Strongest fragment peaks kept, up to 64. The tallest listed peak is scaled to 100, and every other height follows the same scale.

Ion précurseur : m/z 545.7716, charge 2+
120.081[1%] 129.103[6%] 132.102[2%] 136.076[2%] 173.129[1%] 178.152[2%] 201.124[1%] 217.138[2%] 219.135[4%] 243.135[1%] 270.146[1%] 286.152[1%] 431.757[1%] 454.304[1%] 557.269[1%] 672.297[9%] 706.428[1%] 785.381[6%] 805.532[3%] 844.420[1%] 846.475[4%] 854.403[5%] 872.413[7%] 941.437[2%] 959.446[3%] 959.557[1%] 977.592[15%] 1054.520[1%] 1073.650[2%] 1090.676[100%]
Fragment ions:
y1 +L 132.102
y2 +S 219.135
b2 +RE 286.152
b5 +EAA 557.269
b6 +D 672.297
b7 +L 785.381
b8 +S 872.413
b9 +S 959.446
y2-18 201.124
b8-18 854.403
b9-18 941.437
a8 844.420
Suggested sequence: REEAADLSSL
How sure: confident
Calculated mass: 1089.5302 Da
Source protein: Peroxiredoxin-like 2A (PRXL2A, Q9BRX8)
Position in protein: 89-98
Order not fixed by the main ion series: R1-E2, E3-A5

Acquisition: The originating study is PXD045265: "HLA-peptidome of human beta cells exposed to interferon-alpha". The biological source of the sample is Homo sapiens. Conditions of this sample: strain: ECN90 beta-cell line; material: pancreatic beta cells; treatment: interferon-alpha; fraction: odd HPLC fractions pool. No enzymatic digestion preceded the measurement of these peptides. Which instrument? Q Exactive HF.